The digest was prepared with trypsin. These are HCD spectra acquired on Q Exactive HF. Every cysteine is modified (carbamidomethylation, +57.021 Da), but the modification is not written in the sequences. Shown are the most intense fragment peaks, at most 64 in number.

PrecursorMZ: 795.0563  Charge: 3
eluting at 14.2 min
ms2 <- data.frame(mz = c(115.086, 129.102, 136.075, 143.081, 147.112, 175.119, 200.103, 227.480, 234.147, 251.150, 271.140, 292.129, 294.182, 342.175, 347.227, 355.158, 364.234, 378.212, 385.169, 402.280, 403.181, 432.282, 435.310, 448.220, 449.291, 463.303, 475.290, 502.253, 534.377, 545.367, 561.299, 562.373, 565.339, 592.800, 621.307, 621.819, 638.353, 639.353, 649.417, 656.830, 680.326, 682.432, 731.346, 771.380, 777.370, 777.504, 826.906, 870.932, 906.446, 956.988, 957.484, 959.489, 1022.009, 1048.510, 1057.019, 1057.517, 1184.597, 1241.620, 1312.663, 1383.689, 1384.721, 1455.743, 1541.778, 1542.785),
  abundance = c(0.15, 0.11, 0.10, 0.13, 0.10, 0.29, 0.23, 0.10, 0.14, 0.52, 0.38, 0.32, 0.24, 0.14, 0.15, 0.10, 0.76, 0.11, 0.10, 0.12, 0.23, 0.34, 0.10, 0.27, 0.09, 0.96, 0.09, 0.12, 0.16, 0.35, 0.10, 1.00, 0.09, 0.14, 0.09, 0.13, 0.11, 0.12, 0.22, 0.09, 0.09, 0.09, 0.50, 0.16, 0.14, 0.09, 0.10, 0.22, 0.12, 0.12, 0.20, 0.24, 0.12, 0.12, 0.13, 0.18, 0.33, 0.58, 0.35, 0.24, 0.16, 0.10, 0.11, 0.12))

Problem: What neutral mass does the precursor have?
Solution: Applying (m/z − 1.00728) × 3 yields 2382.147 Da.

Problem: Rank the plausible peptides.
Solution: AAQAETAAQSAAAGPQGQEQDVKR (99%)

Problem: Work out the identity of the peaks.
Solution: 115.086 = a2+, 143.081 = b2+, 175.119 = y1+, 200.103 = int. AAG, 271.140 = b3+, 342.175 = b4+, 402.280 = y3+, 592.800 = y10++, 621.307 = y11++, 656.830 = y12++, 771.380 = y15++, 826.906 = y16-NH3++, 870.932 = y17++, 906.446 = y18++, 956.988 = y19++, 957.484 = y19++ isotope, 959.489 = y8+, 1048.510 = y21-NH3++, 1057.019 = y21++, 1057.517 = y21++ isotope, 1184.597 = y10+, 1241.620 = y11+, 1312.663 = y12+, 1383.689 = y13+, 1541.778 = y15+, 1542.785 = y15+ isotope

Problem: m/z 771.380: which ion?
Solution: At m/z 771.380: y15++, corresponding to the last 15 residues (SAAAGPQGQEQDVKR), charge 2+.